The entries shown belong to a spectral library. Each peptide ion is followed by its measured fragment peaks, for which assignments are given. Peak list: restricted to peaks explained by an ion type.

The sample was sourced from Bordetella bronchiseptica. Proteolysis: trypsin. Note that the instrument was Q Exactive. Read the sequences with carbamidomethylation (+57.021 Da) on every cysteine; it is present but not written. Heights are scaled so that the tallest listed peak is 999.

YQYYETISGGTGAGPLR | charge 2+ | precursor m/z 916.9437
101.071	33	imm(Q)
136.076	999	imm(Y)
175.119	88	y(1)+
264.134	69	a(2)+
275.103	148	b(2)-NH3+
292.129	756	b(2)+
299.139	141	int. YY-CO
327.134	91	int. YY
368.230	39	y(3)-NH3+
376.150	59	int. YET-H2O
385.256	26	y(3)+
394.160	31	int. YET
425.251	48	y(4)-NH3+
438.166	46	b(3)-NH3+
442.278	59	y(4)+
455.193	194	b(3)+
557.225	20	int. YYET
570.337	56	y(6)+
671.386	29	y(7)+
728.406	70	y(8)+
785.426	220	y(9)+
872.458	539	y(10)+
985.543	189	y(11)+
1086.590	257	y(12)+
1197.625	35	y(13)-H2O+
1215.634	198	y(13)+
1378.698	187	y(14)+
1541.761	181	y(15)+
Certainty: firm